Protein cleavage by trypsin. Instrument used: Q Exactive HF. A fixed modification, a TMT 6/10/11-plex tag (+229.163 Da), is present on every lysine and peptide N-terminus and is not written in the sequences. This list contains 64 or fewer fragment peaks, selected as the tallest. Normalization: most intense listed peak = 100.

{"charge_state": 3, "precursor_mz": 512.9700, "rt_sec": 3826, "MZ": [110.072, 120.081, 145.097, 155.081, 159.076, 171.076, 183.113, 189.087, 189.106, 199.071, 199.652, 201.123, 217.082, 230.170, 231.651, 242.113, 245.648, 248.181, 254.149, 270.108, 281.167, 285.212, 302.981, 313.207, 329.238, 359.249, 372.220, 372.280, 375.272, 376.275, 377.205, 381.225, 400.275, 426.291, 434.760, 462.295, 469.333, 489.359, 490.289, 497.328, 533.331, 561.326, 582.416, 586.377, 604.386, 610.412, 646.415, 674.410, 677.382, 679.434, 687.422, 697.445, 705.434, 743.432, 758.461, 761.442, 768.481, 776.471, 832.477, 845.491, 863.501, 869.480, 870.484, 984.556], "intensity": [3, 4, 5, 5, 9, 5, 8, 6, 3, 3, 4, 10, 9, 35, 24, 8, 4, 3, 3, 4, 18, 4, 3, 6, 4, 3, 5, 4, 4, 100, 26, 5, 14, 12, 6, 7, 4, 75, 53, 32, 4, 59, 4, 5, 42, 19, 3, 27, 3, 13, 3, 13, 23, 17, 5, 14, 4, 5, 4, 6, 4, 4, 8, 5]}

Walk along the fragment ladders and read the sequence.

Neutral precursor mass: 1535.888 Da, from m/z 512.9700 at charge 3+.

Stepping through the y ions from the C-terminus, beginning from water plus a proton (19.018):
y1 376.275: +357.257 = K(+229.16)
y2 489.359: +113.084 = L/I
y3 604.386: +115.027 = D
y4 705.434: +101.048 = T
y5 776.471: +71.037 = A
y6 863.501: +87.030 = S
Interval from the last y ion to the full peptide (MH+): 673.39 = an unassigned stretch

b series, reading in from the N-terminus, initial value a proton (1.007):
b1 377.205: +376.198 = M(+15.99) with the terminal +229.16
b2 490.289: +113.084 = L/I
b3 561.326: +71.037 = A
b4 674.410: +113.084 = L/I
b5 761.442: +87.032 = S
b6 832.477: +71.035 = A

M(ox)IALSATDLK is the matched peptide, and its calculated mass is 1535.900 Da. The mass differences alone cannot distinguish L from I.

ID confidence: 99%
Ions assigned: 376.275 -> y(1)+, 489.359 -> y(2)+, 604.386 -> y(3)+, 705.434 -> y(4)+, 776.471 -> y(5)+, 863.501 -> y(6)+, 377.205 -> b(1)+, 490.289 -> b(2)+, 561.326 -> b(3)+, 674.410 -> b(4)+, 761.442 -> b(5)+, 832.477 -> b(6)+, 359.249 -> y(1)-NH3+, 586.377 -> y(3)-H2O+, 687.422 -> y(4)-H2O+, 758.461 -> y(5)-H2O+, 845.491 -> y(6)-H2O+, 426.291 -> b(2)-CH4SO+, 497.328 -> b(3)-CH4SO+, 610.412 -> b(4)-CH4SO+, 697.445 -> b(5)-CH4SO+, 743.432 -> b(5)-H2O+, 768.481 -> b(6)-CH4SO+, 984.556 -> b(8)-CH4SO+, 462.295 -> a(2)+, 533.331 -> a(3)+, 646.415 -> a(4)+, 159.076 -> int(SA), 183.113 -> int(LS-H2O), 189.087 -> int(TD-CO), 199.071 -> int(TD-H2O), 201.123 -> int(LS), 217.082 -> int(TD), 230.170 -> whole tag